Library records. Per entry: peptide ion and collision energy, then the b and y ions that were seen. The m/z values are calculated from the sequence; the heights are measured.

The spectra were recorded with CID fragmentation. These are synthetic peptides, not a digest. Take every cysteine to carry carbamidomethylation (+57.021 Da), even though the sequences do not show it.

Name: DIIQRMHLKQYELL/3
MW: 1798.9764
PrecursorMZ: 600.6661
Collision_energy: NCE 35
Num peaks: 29
229.118 5 b2
245.186 6 y2
342.202 3 b3
374.229 2 y3
379.205 1 b6 2+
397.226 2 y6 2+
447.734 6 b7 2+
470.261 13 b4
504.276 5 b8 2+
522.298 3 y8 2+
537.292 4 y4
568.324 8 b9 2+
626.362 2 b5
632.353 4 b10 2+
665.350 4 y5
665.869 4 y10 2+
713.885 8 b11 2+
729.898 6 y11 2+
757.403 7 b6
778.406 73 b12 2+
786.440 31 y12 2+
793.445 5 y6
834.948 100 b13 2+
894.461 3 b7
906.529 2 y7
1007.545 5 b8
1043.588 1 y8
1135.641 1 b9
1174.629 1 y9

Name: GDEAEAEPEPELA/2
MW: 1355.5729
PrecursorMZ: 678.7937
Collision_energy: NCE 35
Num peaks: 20
203.139 1 y2
302.098 2 b3
332.182 1 y3
373.135 5 b4
429.234 22 y4
502.178 25 b5
558.277 2 y5
573.215 79 b6
655.330 92 y6
702.258 80 b7
784.372 100 y7
799.310 2 b8
855.409 47 y8
928.353 30 b9
984.452 9 y9
1025.406 1 b10
1055.489 2 y10
1154.448 8 b11
1184.532 1 y11
1267.532 1 b12

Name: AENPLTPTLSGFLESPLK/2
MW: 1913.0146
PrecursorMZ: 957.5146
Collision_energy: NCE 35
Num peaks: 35
315.130 1 b3
357.250 2 y3
412.183 1 b4
444.282 4 y4
489.269 1 y9 2+
525.267 2 b5
573.324 2 y5
596.335 1 y11 2+
626.314 25 b6
686.408 3 y6
695.385 1 y13 2+
723.367 1 b7
751.927 1 y14 2+
800.453 31 y15 2+
824.415 1 b8
833.477 1 y7
857.475 13 y16 2+
890.498 6 y8
937.499 5 b9
977.530 9 y9
1024.531 2 b10
1081.552 1 b11
1090.614 2 y10
1191.662 2 y11
1228.621 1 b12
1288.715 100 y12
1341.705 1 b13
1389.762 16 y13
1470.747 3 b14
1502.846 1 y14
1557.780 1 b15
1599.899 4 y15
1654.832 1 b16
1713.942 1 y16
1767.916 1 b17

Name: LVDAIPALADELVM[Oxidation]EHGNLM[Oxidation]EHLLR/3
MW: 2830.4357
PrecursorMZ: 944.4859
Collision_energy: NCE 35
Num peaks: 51
269.677 1 y4 2+
288.203 1 y2
328.187 1 b3
334.198 1 y5 2+
399.224 3 b4
401.287 1 y3
464.258 1 y7 2+
512.308 5 b5
521.279 1 y8 2+
538.346 1 y4
549.790 1 y9 2+
609.361 1 b6
618.319 1 y10 2+
667.389 1 y5
680.398 1 b7
682.841 1 y11 2+
756.358 1 y12 2+
793.482 1 b8
805.893 1 y13 2+
814.424 1 y6
862.435 1 y14 2+
864.519 1 b9
895.953 1 b17 2+
927.508 2 y7
952.975 1 b18 2+
979.546 1 b10
984.469 1 y16 2+
1009.517 1 b19 2+
1019.988 2 y17 2+
1041.551 1 y8
1076.530 1 y18 2+
1083.035 1 b20 2+
1098.572 1 y9
1108.589 1 b11
1112.048 2 y19 2+
1147.556 1 b21 2+
1160.575 100 y20 2+
1216.085 1 b22 2+
1217.117 4 y21 2+
1221.672 1 b12
1235.631 1 y10
1252.635 3 y22 2+
1272.627 1 b23 2+
1310.149 8 y23 2+
1320.741 1 b13
1329.169 1 b24 2+
1359.683 1 y24 2+
1364.674 1 y11
1511.709 1 y12
1610.778 1 y13
1852.904 1 y15

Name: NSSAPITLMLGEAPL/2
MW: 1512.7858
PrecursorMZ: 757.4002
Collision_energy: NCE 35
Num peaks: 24
229.155 23 y2
289.114 1 b3
300.192 27 y3
360.151 6 b4
429.234 3 y4
457.204 3 b5
486.256 14 y5
570.288 12 b6
599.340 17 y6
671.336 7 b7
730.380 33 y7
784.420 21 b8
843.464 13 y8
915.460 14 b9
944.512 30 y9
1028.544 35 b10
1085.566 8 b11
1154.649 35 y11
1214.609 88 b12
1225.686 4 y12
1285.646 100 b13
1312.718 1 y13
1382.698 2 b14
1399.750 1 y14

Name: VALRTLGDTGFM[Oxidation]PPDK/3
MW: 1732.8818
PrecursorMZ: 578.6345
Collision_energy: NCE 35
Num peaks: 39
171.113 5 b2
228.626 1 y4 2+
262.140 1 y2
271.176 1 b5 2+
284.197 2 b3
302.144 7 y5 2+
327.719 9 b6 2+
356.229 1 b7 2+
359.193 3 y3
375.678 24 y6 2+
404.189 22 y7 2+
413.743 14 b8 2+
440.298 7 b4
454.713 59 y8 2+
456.245 77 y4
464.267 100 b9 2+
492.777 63 b10 2+
512.226 8 y9 2+
540.737 13 y10 2+
603.281 53 y5
639.829 69 b12 2+
654.430 23 b6
688.356 2 b13 2+
711.451 14 b7
725.853 10 y13 2+
750.349 81 y6
782.395 100 y14 2+
794.395 4 b15 2+
807.371 82 y7
817.914 23 y15 2+
826.478 27 b8
908.418 12 y8
927.526 14 b9
984.547 14 b10
1023.445 2 y9
1080.467 6 y10
1131.616 3 b11
1193.551 1 y11
1278.651 1 b12